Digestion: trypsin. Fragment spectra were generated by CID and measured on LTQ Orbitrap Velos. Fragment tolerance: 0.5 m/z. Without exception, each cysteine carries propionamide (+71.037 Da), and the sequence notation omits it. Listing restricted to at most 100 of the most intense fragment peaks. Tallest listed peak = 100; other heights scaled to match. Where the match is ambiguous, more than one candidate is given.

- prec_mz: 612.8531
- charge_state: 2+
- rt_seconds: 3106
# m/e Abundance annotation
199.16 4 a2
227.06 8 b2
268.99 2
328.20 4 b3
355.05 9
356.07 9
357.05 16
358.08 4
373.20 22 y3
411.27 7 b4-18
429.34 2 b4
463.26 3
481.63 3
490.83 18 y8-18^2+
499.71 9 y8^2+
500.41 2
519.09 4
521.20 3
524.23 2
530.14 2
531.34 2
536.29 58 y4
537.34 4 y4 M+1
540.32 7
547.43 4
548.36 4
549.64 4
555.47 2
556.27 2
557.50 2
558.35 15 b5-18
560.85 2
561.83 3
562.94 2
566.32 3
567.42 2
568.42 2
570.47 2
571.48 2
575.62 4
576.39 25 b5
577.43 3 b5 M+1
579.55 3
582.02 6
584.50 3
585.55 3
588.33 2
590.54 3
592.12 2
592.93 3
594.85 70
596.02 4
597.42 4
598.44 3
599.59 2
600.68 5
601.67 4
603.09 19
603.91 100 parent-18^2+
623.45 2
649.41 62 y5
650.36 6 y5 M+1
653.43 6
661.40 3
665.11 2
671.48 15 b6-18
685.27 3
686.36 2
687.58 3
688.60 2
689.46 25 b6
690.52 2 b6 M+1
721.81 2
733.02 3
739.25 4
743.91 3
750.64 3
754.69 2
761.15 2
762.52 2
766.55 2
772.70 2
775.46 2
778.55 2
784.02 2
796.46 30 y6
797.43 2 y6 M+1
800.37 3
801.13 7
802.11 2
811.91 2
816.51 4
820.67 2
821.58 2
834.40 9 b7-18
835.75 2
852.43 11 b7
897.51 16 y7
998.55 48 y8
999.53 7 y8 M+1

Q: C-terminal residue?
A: Arginine (R).

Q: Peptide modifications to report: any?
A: None to report.

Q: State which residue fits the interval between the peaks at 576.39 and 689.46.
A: The peaks are 113.07 apart, matching leucine or isoleucine (L/I) with residue mass 113.08.

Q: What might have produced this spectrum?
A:
- ILTTFIYPTR 99%

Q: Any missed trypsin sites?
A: The peptide contains none.

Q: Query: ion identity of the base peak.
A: The ion parent-18^2+ accounts for m/z 603.91: the whole peptide after loss of water.

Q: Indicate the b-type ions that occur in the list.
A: b2, b3, b4, b5, b6 and b7.

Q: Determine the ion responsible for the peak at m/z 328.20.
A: m/z 328.20 is due to b3, that is, the first 3 residues (ILT), charge 1+.